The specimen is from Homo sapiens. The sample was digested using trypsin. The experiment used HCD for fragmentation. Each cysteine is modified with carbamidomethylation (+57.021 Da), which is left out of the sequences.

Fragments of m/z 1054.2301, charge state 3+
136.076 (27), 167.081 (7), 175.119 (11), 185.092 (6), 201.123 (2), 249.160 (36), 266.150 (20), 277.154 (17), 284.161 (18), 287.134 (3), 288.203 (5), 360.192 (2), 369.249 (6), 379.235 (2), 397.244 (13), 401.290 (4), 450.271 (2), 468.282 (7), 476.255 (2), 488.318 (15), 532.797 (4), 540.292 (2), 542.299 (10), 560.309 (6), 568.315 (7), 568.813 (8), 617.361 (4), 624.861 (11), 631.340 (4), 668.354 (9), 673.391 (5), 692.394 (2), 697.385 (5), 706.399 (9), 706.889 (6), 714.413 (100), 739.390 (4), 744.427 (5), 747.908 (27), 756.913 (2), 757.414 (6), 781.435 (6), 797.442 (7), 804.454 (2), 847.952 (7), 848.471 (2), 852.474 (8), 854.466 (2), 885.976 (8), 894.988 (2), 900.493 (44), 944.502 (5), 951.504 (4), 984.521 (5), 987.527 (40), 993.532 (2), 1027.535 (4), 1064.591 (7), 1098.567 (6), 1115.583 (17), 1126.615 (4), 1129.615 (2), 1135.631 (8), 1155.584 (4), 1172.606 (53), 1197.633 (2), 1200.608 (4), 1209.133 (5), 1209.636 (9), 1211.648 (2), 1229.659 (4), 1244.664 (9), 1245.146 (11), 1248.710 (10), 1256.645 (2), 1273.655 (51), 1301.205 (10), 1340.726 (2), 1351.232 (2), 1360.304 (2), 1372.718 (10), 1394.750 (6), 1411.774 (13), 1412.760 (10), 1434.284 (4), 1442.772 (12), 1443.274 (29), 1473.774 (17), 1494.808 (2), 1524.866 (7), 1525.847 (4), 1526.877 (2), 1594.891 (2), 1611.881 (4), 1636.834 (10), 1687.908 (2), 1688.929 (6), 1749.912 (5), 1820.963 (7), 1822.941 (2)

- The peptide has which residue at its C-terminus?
  Arginine (R)

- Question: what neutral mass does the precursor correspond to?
  The m/z less the proton mass (1.00728), all multiplied by 3, is 3159.668 Da.

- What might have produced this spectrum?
  YLPSVIAGAAFHLALYTVTGQSWPESLIR
ID confidence: confident, 99%
Not ruled out: nothing close

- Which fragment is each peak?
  {"imm(Y)": 136.076, "int PS-18": 167.081, "y(1)": 175.119, "int PS": 185.092, "int TV": 201.123, "a(2)": 249.160, "int PSV-18": 266.150, "b(2)": 277.154, "int PSV": 284.161, "int TGQ": 287.134, "y(2)": 288.203, "int LPSV": 397.244, "y(3)": 401.290, "int PSVIA": 468.282, "y(4)": 488.318, "b(5)-18": 542.299, "b(5)": 560.309, "y(5)": 617.361, "b(6)": 673.391, "y(6)-17": 697.385, "y(6)": 714.413, "b(7)": 744.427, "b(17)-18(2+)": 885.976, "b(17)(2+)": 894.988, "y(7)": 900.493, "y(8)": 987.527, "y(18)-17(2+)": 1027.535, "y(9)-17": 1098.567, "y(9)": 1115.583, "y(10)-17": 1155.584, "y(10)": 1172.606, "y(22)(2+)": 1209.133, "b(12)-18": 1209.636, "y(11)": 1273.655, "y(24)(2+)": 1301.205, "b(13)": 1340.726, "y(12)": 1372.718, "b(14)": 1411.774, "y(27)(2+)": 1442.772, "y(27)(2+) isotope": 1443.274, "y(13)": 1473.774, "b(15)": 1524.866, "y(14)": 1636.834, "b(16)": 1687.908, "y(15)": 1749.912, "y(16)": 1820.963}

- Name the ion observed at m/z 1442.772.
  The annotation at m/z 1442.772 is y(27)(2+), which stands for the last 27 residues (PSVIAGAAFHLALYTVTGQSWPESLIR), charge 2+.